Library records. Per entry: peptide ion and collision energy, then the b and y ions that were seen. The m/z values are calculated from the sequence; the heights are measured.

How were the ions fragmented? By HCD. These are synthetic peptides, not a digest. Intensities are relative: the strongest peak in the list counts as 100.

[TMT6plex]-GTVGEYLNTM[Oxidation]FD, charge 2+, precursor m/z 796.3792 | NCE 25
<pre>
1311.645/19 [b10]
1164.610/24 [b9]
1063.562/60 [b8]
949.519/100 [b7]
836.435/79 [b6]
673.372/40 [b5]
643.239/7 [y5]
544.329/5 [b4]
529.196/20 [y4]
487.308/13 [b3]
428.149/39 [y3]
388.239/5 [b2]
281.113/43 [y2]
</pre>

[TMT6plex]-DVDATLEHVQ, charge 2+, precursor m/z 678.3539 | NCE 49
<pre>
973.504/2 [b7]
844.461/5 [b6]
731.377/34 [b5]
630.330/41 [b4]
559.292/100 [b3]
444.266/18 [b2]
383.204/2 [y3]
345.197/59 [b1]
246.145/4 [y2]
147.076/19 [y1]
</pre>

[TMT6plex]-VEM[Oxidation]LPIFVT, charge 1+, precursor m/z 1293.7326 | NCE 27
<pre>
1174.674/100 [b8]
1075.606/49 [b7]
965.501/2 [y8]
928.538/35 [b6]
815.453/6 [b5]
718.401/99 [b4]
689.423/3 [y6]
605.317/22 [b3]
576.339/8 [y5]
458.281/11 [b2]
329.239/6 [b1]
</pre>

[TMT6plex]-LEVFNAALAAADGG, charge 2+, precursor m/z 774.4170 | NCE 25
<pre>
1229.709/17 [b10]
1158.672/38 [b9]
1087.635/50 [b8]
974.551/100 [b7]
903.514/26 [b6]
832.477/12 [b5]
718.434/7 [b4]
574.283/5 [y7]
461.199/14 [y6]
390.162/21 [y5]
319.125/12 [y4]
248.088/12 [y3]
133.061/2 [y2]
</pre>

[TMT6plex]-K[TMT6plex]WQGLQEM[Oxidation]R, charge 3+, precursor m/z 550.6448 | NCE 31
<pre>
1063.499/3 [y8]
877.420/2 [y7]
749.361/6 [y6]
738.408/9 [b8++]
664.890/100 [b7++]
600.369/25 [b6++]
587.428/2 [b1]
579.255/1 [y4]
536.339/13 [b5++]
479.797/7 [b4++]
451.287/18 [b3++]
387.257/6 [b2++]
322.154/20 [y2]
294.218/10 [b1++]
175.119/13 [y1]
</pre>

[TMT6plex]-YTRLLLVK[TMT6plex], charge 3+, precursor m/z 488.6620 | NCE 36
<pre>
1088.703/5 [b7]
989.635/9 [b6]
876.550/4 [b5]
814.596/19 [y5]
701.512/27 [y4]
588.428/66 [y3]
544.855/13 [b7++]
536.376/9 [y7++]
495.321/17 [b6++]
494.281/12 [b2]
485.852/5 [y6++]
475.344/100 [y2]
438.779/12 [b5++]
393.234/14 [b1]
382.237/8 [b4++]
376.276/92 [y1]
325.695/47 [b3++]
238.176/2 [y2++]
</pre>

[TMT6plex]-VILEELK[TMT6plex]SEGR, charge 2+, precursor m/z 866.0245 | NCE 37
<pre>
1556.930/14 [b10]
1499.909/7 [b9]
1402.810/71 [y10]
1289.726/50 [y9]
1176.642/29 [y8]
1047.600/29 [y7]
926.576/14 [b6]
918.557/29 [y6]
813.492/29 [b5]
805.473/14 [y5]
778.969/14 [b10++]
750.458/14 [b9++]
701.909/7 [y10++]
684.449/21 [b4]
642.421/7 [b7++]
555.407/29 [b3]
448.215/14 [y4]
442.323/57 [b2]
329.239/100 [b1]
232.140/43 [y2]
175.119/14 [y1]
</pre>

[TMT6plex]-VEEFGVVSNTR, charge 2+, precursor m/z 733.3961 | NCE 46
<pre>
1137.553/4 [y10]
1008.511/6 [y9]
989.551/2 [b7]
890.482/19 [b6]
879.468/11 [y8]
791.414/100 [b5]
734.392/37 [b4]
732.400/9 [y7]
675.378/3 [y6]
587.324/81 [b3]
576.310/8 [y5]
477.242/15 [y4]
458.281/60 [b2]
390.210/8 [y3]
329.239/54 [b1]
276.167/25 [y2]
175.119/74 [y1]
</pre>

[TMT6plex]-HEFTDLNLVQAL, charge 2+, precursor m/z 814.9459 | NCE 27
<pre>
1298.694/26 [b9]
1199.626/16 [b8]
1086.542/11 [b7]
972.499/5 [b6]
859.415/5 [b5]
749.399/26 [b11++]
744.388/1 [b4]
713.880/21 [b10++]
649.851/26 [b9++]
643.340/1 [b3]
600.317/100 [b8++]
543.775/96 [b7++]
496.272/1 [b2]
486.753/9 [b6++]
430.266/3 [y4]
331.198/14 [y3]
203.139/1 [y2]
132.102/5 [y1]
</pre>

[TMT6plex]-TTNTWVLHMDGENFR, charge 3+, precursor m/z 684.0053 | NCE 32
<pre>
1217.573/9 [y10]
1118.505/44 [y9]
1045.588/62 [b7]
1005.421/75 [y8]
938.448/2 [b14++]
932.504/81 [b6]
868.362/100 [y7]
864.914/6 [b13++]
833.435/68 [b5]
807.893/6 [b12++]
743.372/3 [b11++]
737.321/60 [y6]
714.861/11 [b10++]
657.347/8 [b9++]
647.356/81 [b4]
622.294/52 [y5]
609.290/4 [y10++]
591.827/26 [b8++]
565.273/1 [y4]
559.756/20 [y9++]
546.308/14 [b3]
503.214/76 [y8++]
436.230/9 [y3]
432.266/2 [b2]
331.218/3 [b1]
322.187/3 [y2]
175.119/13 [y1]
</pre>

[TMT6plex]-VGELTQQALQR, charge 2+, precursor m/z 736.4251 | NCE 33
<pre>
1297.731/31 [b10]
1169.673/28 [b9]
1143.612/100 [y10]
1086.590/10 [y9]
1056.589/41 [b8]
985.552/30 [b7]
957.548/43 [y8]
857.493/32 [b6]
844.464/27 [y7]
743.416/14 [y6]
729.434/40 [b5]
628.387/41 [b4]
615.357/8 [y5]
515.303/60 [b3]
487.299/27 [y4]
386.260/18 [b2]
329.239/77 [b1]
303.178/11 [y2]
175.119/68 [y1]
</pre>

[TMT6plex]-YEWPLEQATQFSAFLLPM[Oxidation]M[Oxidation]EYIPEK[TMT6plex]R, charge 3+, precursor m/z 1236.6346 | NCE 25
<pre>
1554.786/50 [y10]
1231.637/100 [y18++]
777.897/100 [y10++]
758.472/100 [y4]
708.355/50 [b3]
</pre>